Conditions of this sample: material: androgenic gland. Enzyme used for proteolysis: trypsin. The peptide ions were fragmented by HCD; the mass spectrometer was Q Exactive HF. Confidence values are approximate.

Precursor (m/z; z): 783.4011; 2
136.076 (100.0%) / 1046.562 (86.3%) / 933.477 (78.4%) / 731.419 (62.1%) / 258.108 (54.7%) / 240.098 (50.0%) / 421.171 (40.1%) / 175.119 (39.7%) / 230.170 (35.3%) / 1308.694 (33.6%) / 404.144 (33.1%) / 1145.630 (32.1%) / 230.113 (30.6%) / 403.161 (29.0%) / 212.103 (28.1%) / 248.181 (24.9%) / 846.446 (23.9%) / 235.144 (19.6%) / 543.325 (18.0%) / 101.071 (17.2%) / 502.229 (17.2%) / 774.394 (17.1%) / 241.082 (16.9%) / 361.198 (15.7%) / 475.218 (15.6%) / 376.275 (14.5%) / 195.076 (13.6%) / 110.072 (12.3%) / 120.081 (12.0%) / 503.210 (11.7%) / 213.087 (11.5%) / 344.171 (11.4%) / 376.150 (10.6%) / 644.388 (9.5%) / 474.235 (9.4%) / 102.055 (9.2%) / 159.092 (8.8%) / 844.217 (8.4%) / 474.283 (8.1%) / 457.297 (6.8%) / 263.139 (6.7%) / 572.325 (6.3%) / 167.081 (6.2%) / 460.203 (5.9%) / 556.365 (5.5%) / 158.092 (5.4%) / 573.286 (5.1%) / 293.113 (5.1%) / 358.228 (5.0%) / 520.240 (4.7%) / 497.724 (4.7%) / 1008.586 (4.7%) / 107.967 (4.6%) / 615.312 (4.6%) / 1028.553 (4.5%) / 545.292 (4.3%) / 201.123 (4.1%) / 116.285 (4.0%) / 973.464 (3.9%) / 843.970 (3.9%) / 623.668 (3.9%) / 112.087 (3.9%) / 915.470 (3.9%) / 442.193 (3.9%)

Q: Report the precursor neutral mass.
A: M = (m/z − 1.00728) × 2 = 1564.788 Da.

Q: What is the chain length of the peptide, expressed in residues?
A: Its length is 13 residues.

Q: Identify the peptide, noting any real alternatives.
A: QEYVLSDSGLIWR
Match probability: 99%

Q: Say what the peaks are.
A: 101.071 a1, 102.055 imm E, 112.087 imm R-17, 136.076 imm Y, 158.092 y1-17, 159.092 imm W, 175.119 y1, 201.123 internal-LS, 230.113 a2, 235.144 internal-YV-28, 240.098 b2-18, 241.082 b2-17, 258.108 b2, 263.139 internal-YV, 293.113 internal-EY, 344.171 y2-17, 361.198 y2, 403.161 b3-18, 404.144 b3-17, 421.171 b3, 474.283 y3, 502.229 b4-18, 503.210 b4-17, 520.240 b4, 615.312 b5-18, 644.388 y5, 731.419 y6, 774.394 p-18(2+), 846.446 y7, 915.470 y8-18, 933.477 y8, 1028.553 y9-18, 1046.562 y9, 1145.630 y10, 1308.694 y11

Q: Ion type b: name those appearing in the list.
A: b2, b3 and b4.

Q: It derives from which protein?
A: protein-glutamine gamma-glutamyltransferase (A0A0P0II04), residues 206 to 218.

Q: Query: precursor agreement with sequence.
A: The theoretical value, m/z 783.4016, yields a relative error of -0.6 ppm.

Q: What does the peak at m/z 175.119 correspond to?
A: At m/z 175.119 the ion is y1, which denotes the last residue (R), charge 1+.